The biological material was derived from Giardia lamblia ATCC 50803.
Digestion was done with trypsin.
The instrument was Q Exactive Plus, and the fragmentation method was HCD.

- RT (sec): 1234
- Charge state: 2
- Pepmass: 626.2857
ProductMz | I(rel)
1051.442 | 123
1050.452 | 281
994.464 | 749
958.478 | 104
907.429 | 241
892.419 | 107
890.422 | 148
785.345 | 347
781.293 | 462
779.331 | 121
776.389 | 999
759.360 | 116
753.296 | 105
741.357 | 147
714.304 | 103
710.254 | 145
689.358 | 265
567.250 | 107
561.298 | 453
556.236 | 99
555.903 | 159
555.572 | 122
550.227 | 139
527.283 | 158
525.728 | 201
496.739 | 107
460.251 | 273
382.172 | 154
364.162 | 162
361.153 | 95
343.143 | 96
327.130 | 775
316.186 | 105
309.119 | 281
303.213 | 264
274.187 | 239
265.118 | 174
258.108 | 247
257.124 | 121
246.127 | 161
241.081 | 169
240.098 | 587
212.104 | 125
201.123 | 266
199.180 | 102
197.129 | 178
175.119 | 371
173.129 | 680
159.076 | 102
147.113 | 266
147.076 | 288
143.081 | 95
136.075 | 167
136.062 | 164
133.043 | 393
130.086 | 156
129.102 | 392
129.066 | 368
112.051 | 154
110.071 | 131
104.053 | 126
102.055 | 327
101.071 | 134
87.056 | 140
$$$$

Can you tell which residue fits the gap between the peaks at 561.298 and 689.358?
It works out to 128.060, which fits glutamine (Q) (residue mass 128.059).

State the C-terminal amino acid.
Arginine (R).

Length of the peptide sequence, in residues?
The peptide has 11 residues.

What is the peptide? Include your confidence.
EQSMSQTGEVR
Probability correct: 99%

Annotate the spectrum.
- imm(Q), 101.071
- a1, 102.055
- imm(M), 104.053
- y1, 175.119
- b2-18, 240.098
- b2-17, 241.081
- b2, 258.108
- y2, 274.187
- b3-18, 327.130
- y4, 460.251
- y5, 561.298
- y6, 689.358
- y7-17, 759.360
- y7, 776.389
- y8, 907.429
- y9, 994.464

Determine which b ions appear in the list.
b2.

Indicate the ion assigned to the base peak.
What appears at m/z 776.389 is y7, namely the last 7 residues (SQTGEVR), charge 1+.

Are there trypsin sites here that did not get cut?
Zero missed sites.